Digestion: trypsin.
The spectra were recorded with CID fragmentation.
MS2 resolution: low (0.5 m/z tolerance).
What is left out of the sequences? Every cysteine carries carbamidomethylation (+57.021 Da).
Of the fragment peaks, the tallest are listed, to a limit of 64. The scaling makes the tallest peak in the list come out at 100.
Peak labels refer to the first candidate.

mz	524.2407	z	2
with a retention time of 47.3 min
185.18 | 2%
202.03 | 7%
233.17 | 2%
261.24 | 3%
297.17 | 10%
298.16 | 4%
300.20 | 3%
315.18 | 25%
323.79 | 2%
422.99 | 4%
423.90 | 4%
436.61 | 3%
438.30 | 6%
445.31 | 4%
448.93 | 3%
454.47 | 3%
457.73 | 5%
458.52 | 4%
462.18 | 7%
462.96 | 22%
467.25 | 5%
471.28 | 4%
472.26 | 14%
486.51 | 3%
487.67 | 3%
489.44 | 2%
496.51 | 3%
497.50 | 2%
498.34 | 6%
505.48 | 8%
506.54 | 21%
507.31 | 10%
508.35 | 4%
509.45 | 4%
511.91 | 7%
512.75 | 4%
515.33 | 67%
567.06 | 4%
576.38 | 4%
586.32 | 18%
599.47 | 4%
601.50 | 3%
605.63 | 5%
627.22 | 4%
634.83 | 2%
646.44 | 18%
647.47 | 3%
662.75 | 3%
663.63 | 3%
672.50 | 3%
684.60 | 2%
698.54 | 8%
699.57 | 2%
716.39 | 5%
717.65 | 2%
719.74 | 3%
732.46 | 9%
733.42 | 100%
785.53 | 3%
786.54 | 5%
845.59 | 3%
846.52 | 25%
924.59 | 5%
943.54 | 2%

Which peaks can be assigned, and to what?
y2 = 300.20 | y4 = 472.26 | y5 = 586.32 | y6 = 733.42 | y7 = 846.52 | b2 = 202.03 | b3 = 315.18 | b4 = 462.18 | b5 = 576.38 | y6-17 = 716.39 | b2-17 = 185.18 | b3-18 = 297.17 | b4-17 = 445.31 | parent-18^2+ = 515.33

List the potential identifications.
NSIFNGDR[Label:13C(6)15N(4)]D (high, 99%)

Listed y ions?
y2, y4, y5, y6 and y7.

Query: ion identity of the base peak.
The ion y6 gives the peak at m/z 733.42; it corresponds to the last 6 residues (FNGDRD), charge 1+.

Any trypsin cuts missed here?
No site was missed.

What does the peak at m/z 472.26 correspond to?
The m/z 472.26 peak is y4, meaning the last 4 residues (GDRD), charge 1+.